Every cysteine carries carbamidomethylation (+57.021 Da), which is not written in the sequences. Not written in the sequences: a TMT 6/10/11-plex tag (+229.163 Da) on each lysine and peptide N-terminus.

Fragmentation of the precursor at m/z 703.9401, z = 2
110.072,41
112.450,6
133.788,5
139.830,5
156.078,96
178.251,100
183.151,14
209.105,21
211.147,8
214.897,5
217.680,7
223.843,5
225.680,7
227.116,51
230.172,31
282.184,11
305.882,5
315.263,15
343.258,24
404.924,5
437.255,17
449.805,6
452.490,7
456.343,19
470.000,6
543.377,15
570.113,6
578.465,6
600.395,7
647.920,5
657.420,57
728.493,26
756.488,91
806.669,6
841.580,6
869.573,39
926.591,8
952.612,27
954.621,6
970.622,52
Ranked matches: {"IISGGVITPLAH": "99%"}
Elemental formula: C62[13C]4H112N15[15N]O17
Theoretical neutral mass: 1405.8496 Da
Precursor mass error: +11.4 ppm
Source protein: FAD-dependent pyridine nucleotide-disulphide oxidoreductase (Dhaf_0883, B8FX60)
Location: 328-339
Peptide ends: one end was not made by the enzyme
Residues the ladder does not order: P9-L10
Peaks accounted for: 156.078 (y1); 227.116 (y2); 437.255 (y4); 343.258 (b1); 456.343 (b2); 543.377 (b3); 600.395 (b4); 657.420 (b5); 756.488 (b6); 869.573 (b7); 970.622 (b8); 209.105 (y2-H2O); 952.612 (b8-H2O); 315.263 (a1); 728.493 (a6); 841.580 (a7); 183.151 (int PL-CO); 211.147 (int PL); 282.184 (int PLA); 110.072 (immonium H); 230.172 (whole tag)

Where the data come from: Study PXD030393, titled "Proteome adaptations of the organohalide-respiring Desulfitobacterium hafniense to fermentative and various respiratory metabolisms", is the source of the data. The material is from Desulfitobacterium hafniense DCB-2. The sample: strain: DCB-2; material: cells; extract: OFF-Gel peptide fraction; fraction: 10. Proteolysis: trypsin. Recorded with HCD fragmentation (instrument: Orbitrap Fusion Lumos).